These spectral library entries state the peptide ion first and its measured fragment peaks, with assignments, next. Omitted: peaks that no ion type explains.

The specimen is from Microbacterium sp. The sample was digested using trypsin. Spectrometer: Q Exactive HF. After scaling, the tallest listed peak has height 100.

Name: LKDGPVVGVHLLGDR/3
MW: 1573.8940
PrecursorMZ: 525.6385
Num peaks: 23
110.072 55 imm(H)
127.087 11 int. GP-CO
155.081 22 int. GP
158.092 4 y1-NH3
169.133 38 int. PV-CO
175.119 54 y1
197.128 14 int. PV
225.159 5 b2-NH3
242.186 27 b2
251.151 4 int. HL
254.150 17 int. GPV
270.108 30 int. DGP
347.167 21 y3
353.219 5 int. GPVV
357.213 6 b3
369.176 22 int. DGPV
460.250 37 y4
573.334 48 y5
710.395 55 y6
809.467 14 y7
866.486 100 y8
965.554 48 y9
1064.623 12 y10
P(correct): 0.99

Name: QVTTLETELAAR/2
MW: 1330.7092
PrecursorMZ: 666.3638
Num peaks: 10
101.071 100 a1
175.119 87 y1
200.139 84 a2
210.123 33 b2-H2O
228.134 33 b2
660.370 27 y6
789.403 50 y7
902.482 33 y8
1003.541 28 y9
1104.591 83 y10
P(correct): 0.99

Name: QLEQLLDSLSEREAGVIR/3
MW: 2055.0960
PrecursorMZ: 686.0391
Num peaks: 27
158.093 7 y1-NH3
175.119 74 y1
214.155 100 a2
224.139 57 b2-H2O
225.123 55 b2-NH3
240.098 47 int. EQ-H2O
242.151 34 b2
258.109 40 int. EQ
271.177 6 y2-NH3
353.182 37 b3-H2O
354.165 48 b3-NH3
371.193 40 b3
481.242 8 b4-H2O
482.225 31 b4-NH3
515.332 14 y5
595.312 14 b5-NH3
608.835 14 y11^2
609.335 15 y11^2+i
644.367 6 y6
666.352 16 y12^2
722.887 6 y13^2
779.427 8 y14^2
822.439 6 b7-H2O
843.454 6 y15^2
907.976 7 y16^2
999.523 5 y9-NH3
1314.667 5 y12-NH3
P(correct): 0.99

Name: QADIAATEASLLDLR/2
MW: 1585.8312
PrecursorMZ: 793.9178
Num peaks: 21
157.134 34 int. IA-CO
172.108 13 a2
175.119 37 y1
183.076 16 b2-NH3
185.128 71 int. IA
200.103 19 b2
256.165 75 int. IAA
288.203 100 y2
297.122 18 b3-H2O
300.157 39 int. ADI
315.128 58 b3
410.203 12 b4-H2O
411.187 18 b4-NH3
482.224 13 b5-NH3
787.468 31 y7
916.511 15 y8
1017.556 58 y9
1088.596 80 y10
1159.628 96 y11
1272.714 16 y12
1387.729 14 y13
P(correct): 0.90